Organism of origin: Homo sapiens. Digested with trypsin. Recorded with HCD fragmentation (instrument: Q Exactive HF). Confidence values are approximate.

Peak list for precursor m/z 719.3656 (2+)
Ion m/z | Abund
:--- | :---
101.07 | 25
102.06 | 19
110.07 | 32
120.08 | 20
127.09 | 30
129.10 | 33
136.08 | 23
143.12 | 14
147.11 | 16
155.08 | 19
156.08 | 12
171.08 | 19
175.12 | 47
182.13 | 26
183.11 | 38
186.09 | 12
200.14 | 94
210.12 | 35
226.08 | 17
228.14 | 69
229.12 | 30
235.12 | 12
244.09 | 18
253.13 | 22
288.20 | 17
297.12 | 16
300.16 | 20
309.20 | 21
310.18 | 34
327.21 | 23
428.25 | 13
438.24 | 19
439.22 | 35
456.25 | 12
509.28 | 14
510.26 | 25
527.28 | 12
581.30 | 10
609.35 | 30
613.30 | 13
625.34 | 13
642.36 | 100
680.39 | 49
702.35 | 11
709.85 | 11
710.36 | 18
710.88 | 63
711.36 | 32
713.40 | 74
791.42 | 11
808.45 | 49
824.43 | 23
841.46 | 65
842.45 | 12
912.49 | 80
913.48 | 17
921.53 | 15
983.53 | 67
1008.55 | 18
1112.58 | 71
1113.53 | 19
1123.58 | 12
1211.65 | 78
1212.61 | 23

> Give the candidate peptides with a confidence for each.
ENADSLQASLRPH - 99%

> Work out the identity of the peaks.
y1 at 156.08 | y2 at 253.13 | y5 at 609.35 | y6 at 680.39 | y7 at 808.45 | y8 at 921.53 | y9 at 1008.55 | y10 at 1123.58 | b2 at 244.09 | y2-18 at 235.12 | y7-17 at 791.42 | b2-18 at 226.08 | b3-18 at 297.12 | a1 at 102.06 | precursor-18^2 at 710.36 | Imm-Q at 101.07 | Imm-H at 110.07